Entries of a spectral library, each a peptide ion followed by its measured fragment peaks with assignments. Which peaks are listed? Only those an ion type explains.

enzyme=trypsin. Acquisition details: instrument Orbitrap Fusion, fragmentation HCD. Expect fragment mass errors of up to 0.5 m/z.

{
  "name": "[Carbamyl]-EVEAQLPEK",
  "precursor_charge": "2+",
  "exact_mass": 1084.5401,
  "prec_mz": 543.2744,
  "msms": [[173.1, 2, "b(1)"], [244.1, 12, "a(2)"], [272.1, 100, "b(2)"], [373.2, 14, "y(3)"], [444.1, 6, "a(4)"], [468.2, 5, "y(4)-H2O"], [472.2, 6, "b(4)"], [486.2, 13, "y(4)"], [534.4, 13, "prec-H2O^2"], [582.2, 6, "b(5)-H2O"], [597.3, 4, "y(5)-NH3"], [600.1, 7, "b(5)"], [614.3, 16, "y(5)"], [615.3, 4, "y(5) iso1"], [713.4, 5, "b(6)"], [796.3, 7, "y(7)-H2O"], [814.4, 47, "y(7)"], [815.4, 14, "y(7) iso1"]]
}
Match confidence: 85%